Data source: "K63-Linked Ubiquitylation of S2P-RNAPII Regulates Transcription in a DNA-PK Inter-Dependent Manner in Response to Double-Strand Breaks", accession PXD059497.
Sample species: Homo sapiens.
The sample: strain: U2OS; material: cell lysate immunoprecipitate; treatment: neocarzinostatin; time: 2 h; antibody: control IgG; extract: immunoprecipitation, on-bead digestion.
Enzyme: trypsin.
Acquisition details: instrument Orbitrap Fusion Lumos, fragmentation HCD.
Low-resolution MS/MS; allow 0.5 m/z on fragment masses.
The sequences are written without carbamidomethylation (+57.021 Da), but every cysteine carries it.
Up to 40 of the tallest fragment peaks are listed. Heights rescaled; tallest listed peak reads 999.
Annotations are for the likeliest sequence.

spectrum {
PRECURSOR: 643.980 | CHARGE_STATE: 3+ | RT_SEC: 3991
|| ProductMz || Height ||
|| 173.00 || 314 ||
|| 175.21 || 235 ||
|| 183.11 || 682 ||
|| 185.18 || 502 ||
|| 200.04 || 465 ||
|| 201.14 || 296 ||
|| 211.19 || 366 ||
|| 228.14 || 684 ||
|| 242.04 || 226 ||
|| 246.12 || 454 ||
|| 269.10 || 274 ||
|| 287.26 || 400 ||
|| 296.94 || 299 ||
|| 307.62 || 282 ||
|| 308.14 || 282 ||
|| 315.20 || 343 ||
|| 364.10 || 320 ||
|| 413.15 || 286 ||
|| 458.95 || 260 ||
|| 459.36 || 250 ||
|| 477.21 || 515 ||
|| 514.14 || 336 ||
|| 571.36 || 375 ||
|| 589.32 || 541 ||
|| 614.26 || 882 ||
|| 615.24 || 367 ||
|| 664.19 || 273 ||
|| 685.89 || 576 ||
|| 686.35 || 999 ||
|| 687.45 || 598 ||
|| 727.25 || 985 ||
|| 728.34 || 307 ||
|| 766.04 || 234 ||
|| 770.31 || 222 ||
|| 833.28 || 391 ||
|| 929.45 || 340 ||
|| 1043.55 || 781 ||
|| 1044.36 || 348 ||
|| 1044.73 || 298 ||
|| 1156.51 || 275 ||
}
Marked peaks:
y1 +R: 175.21
y4 +TNS: 477.21
y8: 929.45
y9 +N: 1043.55
y10 +L: 1156.51
b3 +SGT: 246.12
b5-NH3: 413.15
y5++ or b7++: 307.62
y5 or b7: 614.26
y6 or b14++: 727.25
y9 iso1: 1044.36
Potential peptides:
  SGTSPLACLNAMLHTNSR [0.99]
Modified residues: only the fixed ones; Chemical formula: C78H132N26O27S2; Calculated monoisotopic mass: 1928.9197 Da; Intensity explained: 32%; Backbone bonds with an ion: 6 of 17; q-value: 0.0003; Protein match: Putative Polycomb group protein ASXL2 (ASXL2, Q76L83); Neutral mass: 1928.918 Da; Order taken from the database: S1-T3, S4-C8, A11-H14, T15-S17